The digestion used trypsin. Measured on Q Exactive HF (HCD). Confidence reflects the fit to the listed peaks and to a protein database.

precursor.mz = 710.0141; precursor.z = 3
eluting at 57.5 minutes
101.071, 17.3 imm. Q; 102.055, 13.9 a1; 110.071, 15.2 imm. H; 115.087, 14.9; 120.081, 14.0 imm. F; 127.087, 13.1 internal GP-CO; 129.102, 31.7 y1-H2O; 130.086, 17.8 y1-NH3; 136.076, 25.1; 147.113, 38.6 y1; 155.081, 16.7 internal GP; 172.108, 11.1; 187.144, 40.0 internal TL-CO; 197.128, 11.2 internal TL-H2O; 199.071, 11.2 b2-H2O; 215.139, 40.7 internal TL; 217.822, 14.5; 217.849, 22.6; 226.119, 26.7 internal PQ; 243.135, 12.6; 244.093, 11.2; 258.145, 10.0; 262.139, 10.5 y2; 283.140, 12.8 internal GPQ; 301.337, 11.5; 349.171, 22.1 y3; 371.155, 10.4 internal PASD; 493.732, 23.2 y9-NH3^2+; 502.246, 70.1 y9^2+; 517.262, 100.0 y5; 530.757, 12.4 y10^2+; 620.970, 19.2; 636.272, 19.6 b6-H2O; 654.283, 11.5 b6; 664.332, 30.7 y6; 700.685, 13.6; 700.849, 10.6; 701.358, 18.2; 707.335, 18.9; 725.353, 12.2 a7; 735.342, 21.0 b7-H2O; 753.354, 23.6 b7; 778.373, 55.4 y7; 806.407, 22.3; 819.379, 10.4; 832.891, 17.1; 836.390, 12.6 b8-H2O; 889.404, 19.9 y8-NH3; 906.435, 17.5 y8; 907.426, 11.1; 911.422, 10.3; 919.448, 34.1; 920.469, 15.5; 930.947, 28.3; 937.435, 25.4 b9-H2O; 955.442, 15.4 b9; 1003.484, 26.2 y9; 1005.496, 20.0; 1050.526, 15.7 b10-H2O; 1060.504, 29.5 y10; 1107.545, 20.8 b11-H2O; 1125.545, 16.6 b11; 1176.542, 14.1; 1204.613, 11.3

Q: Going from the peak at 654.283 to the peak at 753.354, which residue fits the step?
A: Measured gap 99.071 versus residue mass 99.068: a match to valine (V).

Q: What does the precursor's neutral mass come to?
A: Applying (m/z − 1.00728) × 3 yields 2127.020 Da.

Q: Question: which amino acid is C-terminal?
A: The residue is lysine (K).

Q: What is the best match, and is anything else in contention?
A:
#1 ESVNSHVTTLGPQNFPASDK (99%)

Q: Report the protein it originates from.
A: DnaJ homolog subfamily C member 10 (Dnajc10, Q9DC23), residues 449 to 468.

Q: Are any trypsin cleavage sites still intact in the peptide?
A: Zero missed sites.